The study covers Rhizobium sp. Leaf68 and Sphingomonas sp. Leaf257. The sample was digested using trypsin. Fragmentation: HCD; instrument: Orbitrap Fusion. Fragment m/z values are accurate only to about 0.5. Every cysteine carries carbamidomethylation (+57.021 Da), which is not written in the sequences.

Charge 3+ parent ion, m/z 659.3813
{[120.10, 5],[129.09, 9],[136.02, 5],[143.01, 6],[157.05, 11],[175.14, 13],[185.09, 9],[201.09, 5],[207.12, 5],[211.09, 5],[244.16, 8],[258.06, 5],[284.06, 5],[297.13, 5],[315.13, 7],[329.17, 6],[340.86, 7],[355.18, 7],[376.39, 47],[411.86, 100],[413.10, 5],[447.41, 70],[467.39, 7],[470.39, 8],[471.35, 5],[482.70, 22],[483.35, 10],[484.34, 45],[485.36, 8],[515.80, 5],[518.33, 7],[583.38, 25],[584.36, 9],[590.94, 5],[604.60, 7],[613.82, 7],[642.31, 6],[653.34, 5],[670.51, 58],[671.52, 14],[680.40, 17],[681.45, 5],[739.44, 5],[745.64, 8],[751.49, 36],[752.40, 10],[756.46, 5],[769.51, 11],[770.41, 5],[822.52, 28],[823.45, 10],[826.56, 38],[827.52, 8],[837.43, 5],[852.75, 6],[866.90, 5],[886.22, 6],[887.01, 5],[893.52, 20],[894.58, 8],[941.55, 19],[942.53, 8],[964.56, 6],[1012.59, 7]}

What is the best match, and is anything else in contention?
#1 RLEAPIAAAAADGVSVPLVR | 99%

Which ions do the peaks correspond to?
411.86 -> b8++, 447.41 -> b9++, 670.51 -> y6, 376.39 -> b7++, 484.34 -> y4, 826.56 -> y8, 751.49 -> b7, 822.52 -> b8, 583.38 -> y5, 482.70 -> b10++, 893.52 -> b9, 941.55 -> y9, 680.40 -> b6, 671.52 -> y6 isotope, 175.14 -> y1, 769.51 -> y7, 157.05 -> y1-H2O, 752.40 -> b7 isotope, 823.45 -> b8 isotope, 129.09 -> a1, 584.36 -> y5 isotope, 470.39 -> b4, 485.36 -> y4 isotope, 894.58 -> b9 isotope, 942.53 -> y9 isotope, 827.52 -> y8 isotope, 340.86 -> b6++, 1012.59 -> y10, 518.33 -> b11++, 964.56 -> b10, 681.45 -> b6 isotope, 770.41 -> y7 isotope

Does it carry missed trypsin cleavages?
Yes: after R1 (1 in all).